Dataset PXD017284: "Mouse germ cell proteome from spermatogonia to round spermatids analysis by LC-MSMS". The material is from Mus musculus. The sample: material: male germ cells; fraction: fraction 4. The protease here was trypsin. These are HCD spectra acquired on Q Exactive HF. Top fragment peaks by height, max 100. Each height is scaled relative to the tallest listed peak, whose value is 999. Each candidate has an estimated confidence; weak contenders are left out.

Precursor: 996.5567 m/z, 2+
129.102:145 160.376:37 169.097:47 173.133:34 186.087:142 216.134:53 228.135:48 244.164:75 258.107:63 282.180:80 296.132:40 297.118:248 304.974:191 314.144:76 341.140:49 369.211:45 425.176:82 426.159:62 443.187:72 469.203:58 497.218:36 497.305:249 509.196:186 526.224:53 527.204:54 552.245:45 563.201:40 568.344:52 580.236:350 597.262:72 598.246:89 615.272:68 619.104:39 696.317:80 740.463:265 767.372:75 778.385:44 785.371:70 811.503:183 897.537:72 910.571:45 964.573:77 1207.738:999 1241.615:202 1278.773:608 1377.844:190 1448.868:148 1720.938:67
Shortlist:
1) QGQETAVAPSLVAPALSKPK (high)
Monoisotopic mass: 1991.1051 Da; Error: -3.2 ppm; Share of listed intensity explained: 72%; Protein: Microtubule-associated protein RP/EB family member 1 (Mapre1, Q61166); Position in protein: 131-150; Neutral mass: 1991.099 Da
Ions assigned:
244.164  y2
740.463  y7
811.503  y8
910.571  y9
1207.738  y12
1278.773  y13
1377.844  y14
1448.868  y15
186.087  b2
314.144  b3
443.187  b4
615.272  b6
785.371  b8
129.102  y1-H2O
296.132  b3-H2O
297.118  b3-NH3
425.176  b4-H2O
426.159  b4-NH3
526.224  b5-H2O
527.204  b5-NH3
597.262  b6-H2O
598.246  b6-NH3
767.372  b8-H2O
169.097  int(AP)
216.134  int(SK)
258.107  int(QE)
282.180  int(PAL)
369.211  int(APSL)
497.305  int(PALSK)